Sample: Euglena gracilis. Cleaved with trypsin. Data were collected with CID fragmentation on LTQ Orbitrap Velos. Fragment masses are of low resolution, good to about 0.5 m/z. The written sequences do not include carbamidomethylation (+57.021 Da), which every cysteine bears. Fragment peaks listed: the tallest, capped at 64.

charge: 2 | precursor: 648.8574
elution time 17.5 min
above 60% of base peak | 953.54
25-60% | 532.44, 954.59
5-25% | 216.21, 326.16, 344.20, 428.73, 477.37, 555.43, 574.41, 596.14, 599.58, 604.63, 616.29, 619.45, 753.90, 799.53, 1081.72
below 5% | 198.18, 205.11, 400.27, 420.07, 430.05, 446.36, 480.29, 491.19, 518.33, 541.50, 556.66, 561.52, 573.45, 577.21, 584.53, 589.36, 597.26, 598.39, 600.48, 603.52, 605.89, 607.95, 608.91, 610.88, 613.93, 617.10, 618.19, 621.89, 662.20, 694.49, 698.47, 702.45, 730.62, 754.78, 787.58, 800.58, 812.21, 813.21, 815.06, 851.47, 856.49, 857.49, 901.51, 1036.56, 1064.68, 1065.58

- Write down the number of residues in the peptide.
  It contains 13 residues.

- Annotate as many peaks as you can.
  446.36 -> y(4), 574.41 -> y(5), 702.45 -> y(7), 799.53 -> y(8), 856.49 -> y(9), 428.73 -> y(9)^2+, 953.54 -> y(10), 477.37 -> y(10)^2+, 1081.72 -> y(11), 216.21 -> b(2), 344.20 -> b(3), 851.47 -> b(9), 1064.68 -> y(11)-17, 532.44 -> y(11)-18^2+, 198.18 -> b(2)-18, 326.16 -> b(3)-18, 480.29 -> b(5)-18, 800.58 -> y(8) iso1, 857.49 -> y(9) iso1, 954.59 -> y(10) iso1, 1065.58 -> y(11)-17 iso1

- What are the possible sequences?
  SKQPGPGAQSALR (confident, 99%)

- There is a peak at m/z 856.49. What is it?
  m/z 856.49 = y(9); the last 9 residues (GPGAQSALR), charge 1+.

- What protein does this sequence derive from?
  40S small subunit ribosomal protein uS11 (A0A7L5NT04), residues 106 to 118.